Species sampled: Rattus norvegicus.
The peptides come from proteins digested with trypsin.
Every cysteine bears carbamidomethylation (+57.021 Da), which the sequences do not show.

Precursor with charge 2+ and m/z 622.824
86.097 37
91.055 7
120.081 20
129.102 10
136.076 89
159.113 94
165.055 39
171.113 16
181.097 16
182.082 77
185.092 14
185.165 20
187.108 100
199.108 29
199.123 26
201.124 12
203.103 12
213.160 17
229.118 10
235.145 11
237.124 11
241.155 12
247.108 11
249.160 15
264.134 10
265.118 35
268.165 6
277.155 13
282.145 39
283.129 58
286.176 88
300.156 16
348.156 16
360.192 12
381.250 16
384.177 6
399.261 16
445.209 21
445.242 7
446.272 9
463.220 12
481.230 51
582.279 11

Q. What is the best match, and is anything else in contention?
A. SVVLYTTPTTY
Certainty: 0.99

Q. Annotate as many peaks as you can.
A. b2 187.108, a2 159.113, imm Y 136.076, b3 286.176, y1 182.082, y2 283.129, y4 481.230, int(TTP-H2O) 282.145, imm L/I 86.097, y2-H2O 265.118, int(TP) 199.108, int(VL-CO) 185.165, int(VL) 213.160, b4 399.261, int(TTP) 300.156, int(TP-CO) 171.113, int(TP-H2O) 181.097, b4-H2O 381.250, int(LY-CO) 249.160, int(TT-H2O) 185.092, int(LY) 277.155, int(TT) 203.103, y4-H2O 463.220, y5 582.279, y3 384.177, b3-H2O 268.165

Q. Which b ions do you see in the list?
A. b2, b3 and b4.

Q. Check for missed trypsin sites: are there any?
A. None were missed.